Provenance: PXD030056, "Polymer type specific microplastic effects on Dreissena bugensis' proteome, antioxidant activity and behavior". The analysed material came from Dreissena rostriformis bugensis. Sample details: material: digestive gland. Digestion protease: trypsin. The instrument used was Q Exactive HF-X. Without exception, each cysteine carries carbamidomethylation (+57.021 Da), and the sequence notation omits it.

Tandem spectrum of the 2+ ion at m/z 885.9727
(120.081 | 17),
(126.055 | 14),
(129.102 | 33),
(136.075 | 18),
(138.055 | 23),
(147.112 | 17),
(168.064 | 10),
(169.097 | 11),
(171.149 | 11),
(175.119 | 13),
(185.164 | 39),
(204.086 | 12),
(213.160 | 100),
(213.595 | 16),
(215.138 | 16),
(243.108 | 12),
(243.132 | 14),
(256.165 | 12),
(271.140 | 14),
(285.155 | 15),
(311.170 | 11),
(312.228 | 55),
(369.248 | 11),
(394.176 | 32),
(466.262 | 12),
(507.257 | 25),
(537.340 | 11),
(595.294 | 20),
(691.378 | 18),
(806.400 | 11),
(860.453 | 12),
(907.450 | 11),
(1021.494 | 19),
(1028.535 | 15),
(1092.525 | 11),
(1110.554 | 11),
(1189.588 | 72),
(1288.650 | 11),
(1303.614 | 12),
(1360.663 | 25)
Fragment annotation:
y_1 +K	147.112
y_3 +CS	394.176
y_4 +I	507.257
y_6 +AL	691.378
y_7 +N[+0.9840]	806.400
y_8 +T	907.450
y_9 +N	1021.494
y_10 +A	1092.525
y_11 +P	1189.588
y_11^2	595.294
y_12 +N	1303.614
y_13 +G	1360.663
b_2 +VI	213.160
b_3 +V	312.228
y_1-H2O	129.102
a_2	185.164
int. PA	169.097
int. VVG	256.165
int. VGN	271.140
int. IVVG	369.248
Best candidate: VIVVGNPANTN[+0.9840]ALICSK (secure, 99%)
Elemental formula: C76H131N21O25S
Theoretical neutral mass: 1769.9346 Da
Mass error: -2.1 ppm
Matched intensity: 67%
Bonds covered: 13 of 16
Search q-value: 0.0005
Order not fixed by the main ion series: V1-I2, A12-L13, C15-S16